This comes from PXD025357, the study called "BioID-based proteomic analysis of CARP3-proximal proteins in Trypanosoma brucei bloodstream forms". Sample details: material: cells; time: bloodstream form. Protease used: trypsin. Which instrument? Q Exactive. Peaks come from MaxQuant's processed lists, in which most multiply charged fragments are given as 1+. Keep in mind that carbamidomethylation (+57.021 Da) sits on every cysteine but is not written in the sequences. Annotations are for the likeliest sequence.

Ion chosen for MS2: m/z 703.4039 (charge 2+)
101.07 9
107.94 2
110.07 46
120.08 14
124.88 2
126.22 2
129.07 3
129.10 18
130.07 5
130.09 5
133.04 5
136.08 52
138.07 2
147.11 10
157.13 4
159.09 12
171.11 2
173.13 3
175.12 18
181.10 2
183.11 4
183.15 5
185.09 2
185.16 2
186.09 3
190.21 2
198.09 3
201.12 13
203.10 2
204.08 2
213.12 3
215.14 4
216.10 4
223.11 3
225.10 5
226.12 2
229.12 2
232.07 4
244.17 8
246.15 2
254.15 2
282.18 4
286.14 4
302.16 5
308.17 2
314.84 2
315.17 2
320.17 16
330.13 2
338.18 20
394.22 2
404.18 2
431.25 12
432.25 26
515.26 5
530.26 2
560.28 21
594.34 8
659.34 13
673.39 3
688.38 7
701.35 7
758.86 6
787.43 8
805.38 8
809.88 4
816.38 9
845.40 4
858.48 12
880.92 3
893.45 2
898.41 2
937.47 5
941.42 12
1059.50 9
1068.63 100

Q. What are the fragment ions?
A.
175.12  y1 +R
688.38  y6
858.48  y8 +AV
1068.63  y10 +PI
201.12  b2 +IS
338.18  b3 +H
594.34  y11-H2O^2+
183.11  b2-H2O
320.17  b3-H2O
173.13  a2
282.18  internal PIA
110.07  Imm-H

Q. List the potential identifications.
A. ISHPIAVIMAPTR, probability 95%

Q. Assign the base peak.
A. The identity of the m/z 1068.63 peak is y10: the last 10 residues (PIAVIMAPTR), charge 1+.